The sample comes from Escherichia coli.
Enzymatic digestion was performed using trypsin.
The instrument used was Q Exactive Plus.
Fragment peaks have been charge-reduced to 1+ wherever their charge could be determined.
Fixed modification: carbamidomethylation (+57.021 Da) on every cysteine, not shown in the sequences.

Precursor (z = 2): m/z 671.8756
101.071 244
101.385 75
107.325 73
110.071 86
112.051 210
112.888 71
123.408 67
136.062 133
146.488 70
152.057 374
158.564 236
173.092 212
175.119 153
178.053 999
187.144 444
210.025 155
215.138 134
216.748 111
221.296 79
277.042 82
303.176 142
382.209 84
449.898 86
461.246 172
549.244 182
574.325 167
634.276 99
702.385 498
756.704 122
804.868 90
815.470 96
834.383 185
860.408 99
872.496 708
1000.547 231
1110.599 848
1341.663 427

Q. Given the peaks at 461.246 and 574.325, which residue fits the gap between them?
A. gap=113.079; residue=leucine or isoleucine (L/I); residue mass=113.084

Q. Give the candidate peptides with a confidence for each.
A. TLQQGIQLAQSR
Estimated confidence: confident
Other contenders: n/a

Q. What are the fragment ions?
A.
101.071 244 imm(Q)
101.385 75 unassigned
107.325 73 unassigned
110.071 86 unassigned
112.051 210 unassigned
112.888 71 unassigned
123.408 67 unassigned
136.062 133 unassigned
146.488 70 unassigned
152.057 374 unassigned
158.564 236 unassigned
173.092 212 unassigned
175.119 153 y1
178.053 999 unassigned
187.144 444 a2
210.025 155 unassigned
215.138 134 b2
216.748 111 unassigned
221.296 79 unassigned
277.042 82 unassigned
303.176 142 unassigned
382.209 84 unassigned
449.898 86 unassigned
461.246 172 y4
549.244 182 unassigned
574.325 167 y5
634.276 99 unassigned
702.385 498 y6
756.704 122 unassigned
804.868 90 unassigned
815.470 96 y7
834.383 185 unassigned
860.408 99 unassigned
872.496 708 y8
1000.547 231 y9
1110.599 848 y10-18
1341.663 427 unassigned

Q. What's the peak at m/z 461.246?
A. The peak at m/z 461.246 comes from y4, that is, the last 4 residues (AQSR), charge 1+.

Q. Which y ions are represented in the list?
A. y1, y4, y5, y6, y7, y8 and y9.

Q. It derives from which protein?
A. Beta-lactamase (ampC, P00811), residues 263 to 274.

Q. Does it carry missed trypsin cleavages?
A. None were missed.